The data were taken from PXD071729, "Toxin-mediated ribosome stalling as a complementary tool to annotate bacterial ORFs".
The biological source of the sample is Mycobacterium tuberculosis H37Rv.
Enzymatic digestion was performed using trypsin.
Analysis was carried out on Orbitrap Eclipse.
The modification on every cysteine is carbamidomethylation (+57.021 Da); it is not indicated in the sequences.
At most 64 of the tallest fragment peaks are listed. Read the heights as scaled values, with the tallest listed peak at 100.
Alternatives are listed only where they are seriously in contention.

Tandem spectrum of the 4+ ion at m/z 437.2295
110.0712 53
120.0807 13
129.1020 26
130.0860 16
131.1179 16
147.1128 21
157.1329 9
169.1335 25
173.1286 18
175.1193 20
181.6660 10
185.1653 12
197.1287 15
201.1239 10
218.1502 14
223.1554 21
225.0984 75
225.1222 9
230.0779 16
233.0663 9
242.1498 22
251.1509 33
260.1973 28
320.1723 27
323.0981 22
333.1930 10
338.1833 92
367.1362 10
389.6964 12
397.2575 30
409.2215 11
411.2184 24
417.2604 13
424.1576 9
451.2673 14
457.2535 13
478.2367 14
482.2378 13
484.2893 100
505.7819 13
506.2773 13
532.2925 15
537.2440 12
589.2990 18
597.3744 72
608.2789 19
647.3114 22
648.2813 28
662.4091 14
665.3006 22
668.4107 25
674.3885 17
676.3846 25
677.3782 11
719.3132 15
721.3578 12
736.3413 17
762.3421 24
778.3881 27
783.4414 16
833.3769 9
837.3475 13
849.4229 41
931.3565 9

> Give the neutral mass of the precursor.
The neutral mass is 1744.889 Da, from (m/z − 1.00728) × 4.

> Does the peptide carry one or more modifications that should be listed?
Negative.

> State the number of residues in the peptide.
17 residues long.

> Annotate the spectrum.
147.1128 y1+, 260.1973 y2+, 397.2575 y3+, 484.2893 y4+, 597.3744 y5+, 668.4107 y6+, 783.4414 y7+, 242.1498 b2+, 721.3578 b7+, 778.3881 b8+, 389.6964 b8++, 849.4229 b9+, 482.2378 b10++, 129.1020 y1-H2O+, 130.0860 y1-NH3+, 225.1222 b2-NH3+, 532.2925 b5-NH3+, 230.0779 internal-GGD, 320.1723 internal-ISH-H2O, 338.1833 internal-ISH, 367.1362 internal-HGGD, 409.2215 internal-AISH, 451.2673 internal-ISHI, 110.0712 H immonium

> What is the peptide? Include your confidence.
LQLHGGDGANDAISHIK (confidence 99%)

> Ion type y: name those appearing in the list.
y1, y2, y3, y4, y5, y6 and y7.

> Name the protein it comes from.
Probable carboxylesterase Culp3 (cut3, P9WP39), residues 92 to 108.